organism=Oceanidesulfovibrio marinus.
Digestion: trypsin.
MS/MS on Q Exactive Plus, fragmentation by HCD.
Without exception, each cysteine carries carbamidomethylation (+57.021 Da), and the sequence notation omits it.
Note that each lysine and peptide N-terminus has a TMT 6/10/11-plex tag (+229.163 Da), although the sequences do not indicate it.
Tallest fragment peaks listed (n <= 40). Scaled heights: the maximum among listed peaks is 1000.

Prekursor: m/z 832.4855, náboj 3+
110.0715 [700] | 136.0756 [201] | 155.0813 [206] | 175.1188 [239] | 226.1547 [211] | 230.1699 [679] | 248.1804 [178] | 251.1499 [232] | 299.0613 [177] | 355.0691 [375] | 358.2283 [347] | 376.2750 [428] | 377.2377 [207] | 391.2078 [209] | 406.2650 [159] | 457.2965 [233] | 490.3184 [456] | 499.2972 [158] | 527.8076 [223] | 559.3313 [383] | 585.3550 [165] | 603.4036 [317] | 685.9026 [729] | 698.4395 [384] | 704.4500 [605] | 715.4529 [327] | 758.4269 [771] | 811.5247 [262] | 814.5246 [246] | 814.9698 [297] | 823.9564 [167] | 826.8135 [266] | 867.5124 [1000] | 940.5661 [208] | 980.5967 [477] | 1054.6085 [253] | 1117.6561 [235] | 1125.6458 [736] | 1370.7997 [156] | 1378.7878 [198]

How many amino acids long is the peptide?
20 residues.

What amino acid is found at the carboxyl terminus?
Lysine, symbol K.

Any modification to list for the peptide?
No modification to report.

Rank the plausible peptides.
QVAGLLEGGAPGVHLYTLNK (prob. 99%)

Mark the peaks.
376.2750 = y1; 490.3184 = y2; 603.4036 = y3; 704.4500 = y4; 867.5124 = y5; 980.5967 = y6; 1117.6561 = y7; 559.3313 = y7++; 1370.7997 = y10; 685.9026 = y10++; 358.2283 = b1; 457.2965 = b2; 585.3550 = b4; 698.4395 = b5; 811.5247 = b6; 940.5661 = b7; 1054.6085 = b9; 1125.6458 = b10; 1378.7878 = b13; 758.4269 = b14++; 814.9698 = b15++; 826.8135 = precursor-NH3+++; 155.0813 = internal PG; 251.1499 = internal HL; 391.2078 = internal PGVH; 110.0715 = immonium H; 136.0756 = immonium Y; 230.1699 = whole tag